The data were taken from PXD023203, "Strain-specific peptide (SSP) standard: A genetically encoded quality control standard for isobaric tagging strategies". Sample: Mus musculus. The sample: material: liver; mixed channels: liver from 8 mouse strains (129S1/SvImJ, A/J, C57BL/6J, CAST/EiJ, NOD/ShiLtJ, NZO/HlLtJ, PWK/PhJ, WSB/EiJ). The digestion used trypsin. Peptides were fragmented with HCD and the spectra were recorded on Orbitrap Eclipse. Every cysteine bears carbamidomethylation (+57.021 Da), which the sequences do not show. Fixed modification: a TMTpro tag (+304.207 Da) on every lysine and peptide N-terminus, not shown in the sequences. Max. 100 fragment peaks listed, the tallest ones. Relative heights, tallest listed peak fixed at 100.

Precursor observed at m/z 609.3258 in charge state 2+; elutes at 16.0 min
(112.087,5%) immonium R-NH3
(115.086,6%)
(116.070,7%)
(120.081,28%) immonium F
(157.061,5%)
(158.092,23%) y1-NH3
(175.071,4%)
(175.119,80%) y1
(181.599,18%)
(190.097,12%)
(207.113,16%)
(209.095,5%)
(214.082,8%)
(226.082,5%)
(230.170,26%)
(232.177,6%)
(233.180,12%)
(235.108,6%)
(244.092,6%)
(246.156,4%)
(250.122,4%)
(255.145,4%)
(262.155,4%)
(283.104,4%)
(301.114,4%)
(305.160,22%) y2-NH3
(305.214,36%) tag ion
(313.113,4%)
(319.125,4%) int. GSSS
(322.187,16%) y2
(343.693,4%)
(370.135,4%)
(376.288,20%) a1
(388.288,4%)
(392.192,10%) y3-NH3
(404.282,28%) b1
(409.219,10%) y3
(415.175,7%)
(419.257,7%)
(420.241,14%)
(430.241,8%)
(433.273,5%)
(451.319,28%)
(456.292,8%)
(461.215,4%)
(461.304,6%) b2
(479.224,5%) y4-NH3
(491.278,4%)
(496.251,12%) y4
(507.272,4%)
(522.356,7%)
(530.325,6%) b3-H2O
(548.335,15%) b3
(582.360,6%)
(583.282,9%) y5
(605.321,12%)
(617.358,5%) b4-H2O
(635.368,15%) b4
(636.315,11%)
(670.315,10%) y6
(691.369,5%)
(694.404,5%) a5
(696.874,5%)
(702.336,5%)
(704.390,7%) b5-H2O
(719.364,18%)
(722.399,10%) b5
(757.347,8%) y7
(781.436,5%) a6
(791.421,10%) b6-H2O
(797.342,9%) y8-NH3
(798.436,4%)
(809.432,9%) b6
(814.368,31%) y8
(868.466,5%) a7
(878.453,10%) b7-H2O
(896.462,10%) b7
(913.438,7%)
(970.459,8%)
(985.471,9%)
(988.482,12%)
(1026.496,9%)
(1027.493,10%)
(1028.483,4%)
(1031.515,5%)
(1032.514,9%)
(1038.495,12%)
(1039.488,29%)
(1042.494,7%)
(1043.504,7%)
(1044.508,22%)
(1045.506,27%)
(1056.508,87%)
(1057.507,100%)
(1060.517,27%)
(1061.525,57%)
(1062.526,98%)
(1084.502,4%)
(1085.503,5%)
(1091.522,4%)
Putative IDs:
1. VGSSSSSFR	0.99
Mods: only the fixed ones
Formula: C45[13C]7H85N13[15N]2O18
Theoretical neutral mass: 1216.6373 Da
Error: -0.2 ppm
Backbone bonds with an ion: 8 of 8
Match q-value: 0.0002
From protein: Keratin, type II cytoskeletal 8 (Krt8, P11679)
Location: 41-49
Species: Mus musculus
Observed mass: 1216.637 Da